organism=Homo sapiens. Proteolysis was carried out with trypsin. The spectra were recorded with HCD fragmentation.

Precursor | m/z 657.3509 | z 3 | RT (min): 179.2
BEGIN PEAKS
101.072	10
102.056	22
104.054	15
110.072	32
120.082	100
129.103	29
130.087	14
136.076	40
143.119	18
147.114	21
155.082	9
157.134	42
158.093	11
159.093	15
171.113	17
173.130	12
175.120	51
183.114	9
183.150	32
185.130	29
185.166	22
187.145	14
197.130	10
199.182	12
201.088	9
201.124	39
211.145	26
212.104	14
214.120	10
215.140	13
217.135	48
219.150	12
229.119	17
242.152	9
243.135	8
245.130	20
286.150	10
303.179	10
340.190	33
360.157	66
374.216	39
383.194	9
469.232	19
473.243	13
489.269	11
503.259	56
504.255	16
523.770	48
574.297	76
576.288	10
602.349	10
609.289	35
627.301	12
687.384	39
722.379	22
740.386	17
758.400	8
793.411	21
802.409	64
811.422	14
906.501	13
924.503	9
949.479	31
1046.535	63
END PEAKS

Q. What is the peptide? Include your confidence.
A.
* IAPLEEGTLPFN[Deamidated]LAEAQR [0.99]

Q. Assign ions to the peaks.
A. 175.120 y1 | 303.179 y2 | 374.216 y3 | 503.259 y4 | 574.297 y5 | 687.384 y6 | 802.409 y7 | 949.479 y8 | 1046.535 y9 | 523.770 y9^2 | 185.130 b2 | 811.422 b8 | 924.503 b9 | 158.093 y1-17 | 286.150 y2-17 | 793.411 b8-18 | 906.501 b9-18 | 157.134 a2 | 183.150 int. PL-28 | 187.145 int. TL-28 | 197.130 int. TL-18 | 201.088 int. AE | 201.124 int. N[Deamidated]L-28 | 211.145 int. PL | 215.140 int. TL | 217.135 int. PF-28 | 229.119 int. N[Deamidated]L | 243.135 int. LE | 245.130 int. PF | 340.190 int. PLE | 360.157 int. PFN[Deamidated] | 469.232 int. PLEE | 473.243 int. LPFN[Deamidated] | 627.301 int. PLEEGT | 101.072 immonium Q | 102.056 immonium E | 120.082 immonium F